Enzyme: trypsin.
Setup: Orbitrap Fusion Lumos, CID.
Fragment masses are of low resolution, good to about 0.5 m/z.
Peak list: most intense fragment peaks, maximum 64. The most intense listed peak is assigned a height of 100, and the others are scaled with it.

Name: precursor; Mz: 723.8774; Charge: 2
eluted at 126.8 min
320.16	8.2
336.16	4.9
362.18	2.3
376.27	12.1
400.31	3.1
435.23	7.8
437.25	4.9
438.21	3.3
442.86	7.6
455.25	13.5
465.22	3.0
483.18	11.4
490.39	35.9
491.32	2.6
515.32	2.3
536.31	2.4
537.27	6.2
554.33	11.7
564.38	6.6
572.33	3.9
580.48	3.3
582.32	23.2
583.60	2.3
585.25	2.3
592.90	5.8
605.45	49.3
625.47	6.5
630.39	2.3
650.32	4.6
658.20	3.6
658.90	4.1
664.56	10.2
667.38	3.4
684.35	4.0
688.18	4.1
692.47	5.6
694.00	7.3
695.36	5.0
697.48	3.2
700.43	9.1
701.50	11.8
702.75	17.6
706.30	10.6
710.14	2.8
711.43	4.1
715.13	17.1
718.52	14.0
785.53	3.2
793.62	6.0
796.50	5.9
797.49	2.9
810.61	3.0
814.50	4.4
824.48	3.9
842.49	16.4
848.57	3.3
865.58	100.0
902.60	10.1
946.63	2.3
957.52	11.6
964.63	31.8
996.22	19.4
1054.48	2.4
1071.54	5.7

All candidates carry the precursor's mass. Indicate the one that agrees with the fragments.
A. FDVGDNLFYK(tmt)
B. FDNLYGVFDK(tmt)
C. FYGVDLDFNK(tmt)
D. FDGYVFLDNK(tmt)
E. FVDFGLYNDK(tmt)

Choice D (FDGYVFLDNK(tmt)). b and y ion matches: 5 for A, 9 for B, 9 for C, 15 for D and 7 for E.

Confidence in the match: almost certain
Assigned peaks: y1 376.27; y2 490.39; y3 605.45; y4 718.52; y5 865.58; y6 964.63; y8^2+ 592.90; b3 320.16; b4 483.18; b5 582.32; b7 842.49; b8 957.52; b9 1071.54; y4-18 700.43; y4-17 701.50; y5-17 848.57; y6-18 946.63; b4-18 465.22; b6-18 711.43; b7-18 824.48; b9-17 1054.48; a4 455.25; a5 554.33; a7 814.50; parent-18^2+ 715.13; y2 M+1 491.32